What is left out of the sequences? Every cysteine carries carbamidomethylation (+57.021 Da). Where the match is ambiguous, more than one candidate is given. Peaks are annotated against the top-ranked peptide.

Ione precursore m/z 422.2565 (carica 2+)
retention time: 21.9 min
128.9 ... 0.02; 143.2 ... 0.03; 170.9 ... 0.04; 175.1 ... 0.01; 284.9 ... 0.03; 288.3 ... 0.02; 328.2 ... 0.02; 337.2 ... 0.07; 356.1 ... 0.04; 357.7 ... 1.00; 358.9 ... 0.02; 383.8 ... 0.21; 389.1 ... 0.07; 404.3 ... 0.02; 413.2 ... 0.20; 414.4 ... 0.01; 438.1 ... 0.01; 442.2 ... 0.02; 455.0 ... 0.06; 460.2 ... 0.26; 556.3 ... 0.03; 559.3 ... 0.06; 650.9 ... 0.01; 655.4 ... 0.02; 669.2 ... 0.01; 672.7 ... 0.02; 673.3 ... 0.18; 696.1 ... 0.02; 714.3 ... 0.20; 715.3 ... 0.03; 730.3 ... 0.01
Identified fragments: 460.2 is y4 | 413.2 is precursor-H2O²⁺ | 673.3 is y6 | 389.1 is y3 | 337.2 is y6²⁺ | 455.0 is b5 | 559.3 is y5 | 356.1 is a4 | 170.9 is b2 | 284.9 is b3 | 143.2 is a2 | 556.3 is b6 | 288.3 is y2
Peptide call: GINVATIR (99%)
Monoisotopic mass: 842.4974 Da
Precursor mass error: +1.2 ppm
Bond coverage: 5 of 7
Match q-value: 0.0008
Species: Trichococcus patagoniensis
Measured neutral mass: 842.498 Da

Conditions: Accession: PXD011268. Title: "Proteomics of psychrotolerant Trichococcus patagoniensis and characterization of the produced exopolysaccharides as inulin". Species of origin: Trichococcus patagoniensis. Sample conditions: strain: DSM 18806T; material: cells; treatment: growth at 0 °C; extract: French press lysate, in-gel tryptic digest; fraction: gel slice a. Proteins were cut into peptides with trypsin. The spectra come from LTQ Orbitrap, and fragmentation was by CID. Low-resolution MS/MS; allow 0.5 m/z on fragment masses.